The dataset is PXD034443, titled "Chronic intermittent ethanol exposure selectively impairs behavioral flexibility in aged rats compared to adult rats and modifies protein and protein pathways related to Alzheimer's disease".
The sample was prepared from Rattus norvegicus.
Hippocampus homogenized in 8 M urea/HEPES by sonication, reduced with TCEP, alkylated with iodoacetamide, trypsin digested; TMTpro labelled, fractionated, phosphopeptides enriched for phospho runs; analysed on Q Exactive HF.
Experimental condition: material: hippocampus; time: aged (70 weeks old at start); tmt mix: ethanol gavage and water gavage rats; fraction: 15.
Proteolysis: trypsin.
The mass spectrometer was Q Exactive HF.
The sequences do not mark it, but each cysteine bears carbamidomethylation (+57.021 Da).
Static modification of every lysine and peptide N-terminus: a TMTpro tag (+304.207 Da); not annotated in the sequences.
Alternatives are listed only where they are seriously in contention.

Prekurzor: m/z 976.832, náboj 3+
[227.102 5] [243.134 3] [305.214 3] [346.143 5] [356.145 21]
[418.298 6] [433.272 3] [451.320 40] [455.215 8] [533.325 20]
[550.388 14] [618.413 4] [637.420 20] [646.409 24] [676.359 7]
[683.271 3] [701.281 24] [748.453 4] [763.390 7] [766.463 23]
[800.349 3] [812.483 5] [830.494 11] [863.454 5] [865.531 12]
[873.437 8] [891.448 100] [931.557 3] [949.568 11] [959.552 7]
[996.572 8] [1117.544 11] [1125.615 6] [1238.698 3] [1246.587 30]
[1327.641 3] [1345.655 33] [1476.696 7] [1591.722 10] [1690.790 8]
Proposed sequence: QQDSQPEEVMDVLEMVESVK
Est. probability: 99%
Close rivals: none found
Chemical formula: C112[13C]14H208N26[15N]4O44S2; Bonds covered: 17 of 19; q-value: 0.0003; Protein match: Pinin (Pnn, D3ZAY8); Location: 377-396; Stretches of unproven order: Q2-D3, P6-E7
Annotation:
b5+	891.448
y1+	451.320
b9+	1345.655
b8+	1246.587
int PEEVMD	701.281
y4+	766.463
int PEE	356.145
y3+	637.420
y2+	550.388
y5+	865.531
b7+	1117.544
b11+	1591.722
b5-H2O+	873.437
y6+	996.572
int PEEV	455.215
b12+	1690.790
b4+	763.390
b3+	676.359
b10+	1476.696
y7+	1125.615
int PE	227.102
a5+	863.454
int VMD	346.143
y4-H2O+	748.453
b1+	433.272
y8+	1238.698
b9-H2O+	1327.641
cleaved tag	305.214
int LE	243.134